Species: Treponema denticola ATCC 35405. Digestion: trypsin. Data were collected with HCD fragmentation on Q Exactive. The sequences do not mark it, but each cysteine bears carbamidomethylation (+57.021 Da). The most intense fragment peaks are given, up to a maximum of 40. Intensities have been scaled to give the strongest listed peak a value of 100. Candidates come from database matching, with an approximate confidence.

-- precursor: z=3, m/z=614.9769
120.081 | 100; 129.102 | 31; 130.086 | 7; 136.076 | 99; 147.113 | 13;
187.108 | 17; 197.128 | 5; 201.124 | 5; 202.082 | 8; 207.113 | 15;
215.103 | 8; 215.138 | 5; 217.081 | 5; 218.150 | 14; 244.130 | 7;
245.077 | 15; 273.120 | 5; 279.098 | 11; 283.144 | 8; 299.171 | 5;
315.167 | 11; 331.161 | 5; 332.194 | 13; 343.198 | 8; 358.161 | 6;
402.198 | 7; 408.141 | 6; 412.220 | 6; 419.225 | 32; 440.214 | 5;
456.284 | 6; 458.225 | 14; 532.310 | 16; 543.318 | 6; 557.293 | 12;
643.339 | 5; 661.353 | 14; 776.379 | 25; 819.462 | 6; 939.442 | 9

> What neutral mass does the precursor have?
The neutral mass is 1841.909 Da, from (m/z − 1.00728) × 3.

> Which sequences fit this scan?
DVKDVLSFYDELSNAK, probability 0.99

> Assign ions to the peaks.
imm F = 120.081 | y1-H2O = 129.102 | y1-NH3 = 130.086 | imm Y = 136.076 | y1 = 147.113 | a2 = 187.108 | y2-NH3 = 201.124 | int SN = 202.082 | b2 = 215.103 | int DE-CO = 217.081 | y2 = 218.150 | int KD = 244.130 | int DE = 245.077 | int SNA = 273.120 | int YD = 279.098 | y3-NH3 = 315.167 | y3 = 332.194 | b3 = 343.198 | int DEL = 358.161 | y4-NH3 = 402.198 | int YDE = 408.141 | y4 = 419.225 | b4-H2O = 440.214 | int KDVL = 456.284 | b4 = 458.225 | y5 = 532.310 | b5 = 557.293 | y6-H2O = 643.339 | y6 = 661.353 | y7 = 776.379 | y8 = 939.442